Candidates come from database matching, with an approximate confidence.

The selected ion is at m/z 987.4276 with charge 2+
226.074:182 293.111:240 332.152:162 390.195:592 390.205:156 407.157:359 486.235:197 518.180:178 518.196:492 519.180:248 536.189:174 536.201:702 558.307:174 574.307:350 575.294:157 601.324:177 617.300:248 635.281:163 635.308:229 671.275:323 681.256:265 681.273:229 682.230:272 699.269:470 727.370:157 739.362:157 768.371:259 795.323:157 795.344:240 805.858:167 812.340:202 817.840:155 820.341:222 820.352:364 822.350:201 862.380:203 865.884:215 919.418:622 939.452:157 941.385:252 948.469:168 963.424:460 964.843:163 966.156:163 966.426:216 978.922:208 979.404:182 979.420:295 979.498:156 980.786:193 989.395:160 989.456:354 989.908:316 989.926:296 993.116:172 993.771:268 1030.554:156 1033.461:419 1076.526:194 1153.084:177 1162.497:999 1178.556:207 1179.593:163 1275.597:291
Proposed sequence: ENYEYIENVEDWDQK
Estimated probability: 99%
Close rivals: n/a
Mods: none
Elemental formula: C87H120N20O33
Mass error: +4.0 ppm
Share of listed intensity explained: 42%
Backbone bonds with an ion: 9 of 14
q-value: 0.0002
Neutral mass: 1972.841 Da
Order not shown by the fragments: E1-N2, E10-W12, D13-K15
What each peak is: 390.195 -> y3 +DQK, 820.352 -> y6 +EDW, 919.418 -> y7 +V, 1033.461 -> y8 +N, 1162.497 -> y9 +E, 1275.597 -> y10 +I, 865.884 -> y13 2+ +YEY, 407.157 -> b3 +ENY, 536.201 -> b4 +E, 699.269 -> b5 +Y, 812.340 -> b6 +I, 941.385 -> b7 +E, 518.180 -> b4-H2O, 519.180 -> b4-NH3, 681.256 -> b5-H2O, 682.230 -> b5-NH3, 795.323 -> b6-NH3, 978.922 -> parent-NH3 2+, 979.420 -> parent-NH3 2+ isotope

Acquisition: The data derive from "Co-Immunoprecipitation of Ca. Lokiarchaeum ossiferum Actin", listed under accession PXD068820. The biological material was derived from Candidatus Lokiarchaeum ossiferum. Experimental condition: material: formaldehyde-crosslinked cell lysate; treatment: IgG beads (control); extract: immunoprecipitation, on-bead digest. The sample was digested using trypsin. The experiment used timsTOF HT as its mass spectrometer.